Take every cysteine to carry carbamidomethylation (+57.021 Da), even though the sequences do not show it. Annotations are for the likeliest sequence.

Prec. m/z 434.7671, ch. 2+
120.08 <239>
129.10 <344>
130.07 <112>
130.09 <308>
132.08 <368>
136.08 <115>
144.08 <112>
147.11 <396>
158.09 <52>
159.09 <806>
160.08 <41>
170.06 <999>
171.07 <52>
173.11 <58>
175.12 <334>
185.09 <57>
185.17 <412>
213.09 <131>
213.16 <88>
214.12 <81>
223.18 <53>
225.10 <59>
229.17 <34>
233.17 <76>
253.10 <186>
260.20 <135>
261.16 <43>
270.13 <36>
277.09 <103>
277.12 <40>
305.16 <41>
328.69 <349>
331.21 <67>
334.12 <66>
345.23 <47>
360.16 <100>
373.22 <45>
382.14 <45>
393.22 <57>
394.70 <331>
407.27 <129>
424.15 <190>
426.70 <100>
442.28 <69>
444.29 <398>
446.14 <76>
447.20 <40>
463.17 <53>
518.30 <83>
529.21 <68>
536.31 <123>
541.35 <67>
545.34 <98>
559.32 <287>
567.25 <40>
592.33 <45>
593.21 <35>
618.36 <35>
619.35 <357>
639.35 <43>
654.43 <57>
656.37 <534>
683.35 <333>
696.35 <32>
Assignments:
m/z 158.09: y1-NH3
m/z 175.12: y1
m/z 185.17: a2
m/z 213.16: b2
m/z 328.69: y6²⁺
m/z 331.21: y3
m/z 444.29: y4
m/z 559.32: y5
m/z 639.35: y6-NH3
m/z 656.37: y6
Sequences that fit: {"VLPDLGVR": 0.95}
Formula: C39H69N11O11; Calculated mass: 867.5178 Da; Precursor mass error: +2.1 ppm; Matched intensity: 25%; Bonds covered: 5 of 7; Observed mass: 867.520 Da

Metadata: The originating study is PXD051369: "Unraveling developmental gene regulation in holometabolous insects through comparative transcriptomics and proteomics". Sample origin: Bombyx mori. Experimental condition: material: whole animal; time: pupa, day 3 post-pupation; stage: pupa. Protease: trypsin. Instrument = Orbitrap Exploris 480; fragmentation = HCD.